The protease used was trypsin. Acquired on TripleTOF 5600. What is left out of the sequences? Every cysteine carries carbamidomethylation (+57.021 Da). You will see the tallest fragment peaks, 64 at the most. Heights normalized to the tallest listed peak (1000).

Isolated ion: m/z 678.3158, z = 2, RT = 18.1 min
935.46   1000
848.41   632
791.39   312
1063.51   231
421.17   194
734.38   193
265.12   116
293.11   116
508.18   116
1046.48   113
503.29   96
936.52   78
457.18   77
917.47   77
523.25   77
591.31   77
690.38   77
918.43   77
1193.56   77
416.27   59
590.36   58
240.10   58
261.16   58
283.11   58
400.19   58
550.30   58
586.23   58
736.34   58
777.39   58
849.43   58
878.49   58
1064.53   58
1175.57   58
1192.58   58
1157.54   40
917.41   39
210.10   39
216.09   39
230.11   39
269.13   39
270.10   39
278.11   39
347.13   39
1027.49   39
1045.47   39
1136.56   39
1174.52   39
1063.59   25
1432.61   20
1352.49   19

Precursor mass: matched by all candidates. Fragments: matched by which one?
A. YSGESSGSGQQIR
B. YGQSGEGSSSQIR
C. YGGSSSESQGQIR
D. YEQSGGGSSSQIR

Option D. Matched b and y ions per candidate: 1 for A, 3 for B, 2 for C and 9 for D.

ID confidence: 99%
Fragment matches: 416.27 (y3+) | 503.29 (y4+) | 734.38 (y7+) | 791.39 (y8+) | 848.41 (y9+) | 935.46 (y10+) | 1063.51 (y11+) | 293.11 (b2+) | 421.17 (b3+) | 918.43 (y10-NH3+) | 1046.48 (y11-NH3+) | 523.25 (y11-H2O++) | 1174.52 (y12-H2O+) | 265.12 (a2+) | 216.09 (internal-QS)